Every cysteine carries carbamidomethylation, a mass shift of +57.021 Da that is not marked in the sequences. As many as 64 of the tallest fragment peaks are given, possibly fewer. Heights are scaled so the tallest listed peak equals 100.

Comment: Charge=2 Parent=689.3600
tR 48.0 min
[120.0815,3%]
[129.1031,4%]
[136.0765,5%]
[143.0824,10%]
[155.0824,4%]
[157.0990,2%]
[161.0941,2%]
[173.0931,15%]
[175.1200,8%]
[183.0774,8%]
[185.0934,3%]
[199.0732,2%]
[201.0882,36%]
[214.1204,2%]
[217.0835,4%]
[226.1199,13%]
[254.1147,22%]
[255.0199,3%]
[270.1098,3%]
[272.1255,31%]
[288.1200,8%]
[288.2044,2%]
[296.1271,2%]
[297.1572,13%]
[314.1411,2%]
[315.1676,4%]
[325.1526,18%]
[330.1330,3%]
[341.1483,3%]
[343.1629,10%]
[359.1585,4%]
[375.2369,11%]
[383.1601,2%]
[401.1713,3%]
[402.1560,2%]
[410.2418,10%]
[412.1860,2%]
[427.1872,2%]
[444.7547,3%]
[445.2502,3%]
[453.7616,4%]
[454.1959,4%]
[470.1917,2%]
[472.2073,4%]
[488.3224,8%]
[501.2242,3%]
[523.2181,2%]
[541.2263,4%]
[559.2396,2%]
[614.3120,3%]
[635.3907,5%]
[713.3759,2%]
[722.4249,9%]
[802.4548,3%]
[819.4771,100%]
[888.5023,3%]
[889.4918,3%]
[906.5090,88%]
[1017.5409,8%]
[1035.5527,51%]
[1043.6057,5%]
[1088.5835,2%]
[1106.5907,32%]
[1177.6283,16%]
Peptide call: EAAAESPSFLSLR
Confidence: 0.99
Alternatives: none close
Mods: none | Chemical formula: C60H96N16O21 | Monoisotopic mass: 1376.6936 Da | Bonds covered: 11 of 12 | Species: Homo sapiens | Precursor neutral mass: 1376.705 Da | Order not fixed by the main ion series: E1-A2
Assignments:
y1	175.12
y2	288.20
y3	375.24
y4	488.32
y5	635.39
y6	722.42
y7	819.48
y7++	410.24
y8	906.51
y8++	453.76
y9	1035.55
y10	1106.59
y11	1177.63
b2	201.09
b3	272.13
b4	343.16
b5	472.21
b6	559.24
y7-NH3	802.45
y8-H2O	888.50
y8-H2O++	444.75
y9-H2O	1017.54
y10-H2O	1088.58
b2-H2O	183.08
b3-H2O	254.11
b4-H2O	325.15
b5-H2O	454.20
b6-H2O	541.23
a2	173.09
a4	315.17
AA internal	143.08
SP-CO internal	157.10
SP internal	185.09
ES-H2O internal	199.07
AAA internal	214.12
ES internal	217.08
AES-H2O internal	270.11
AES internal	288.12
AAES internal	359.16
ESPS internal	401.17
PSFL internal	445.25
immonium F	120.08

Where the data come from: The sample originates from Homo sapiens. Fragmentation | HCD.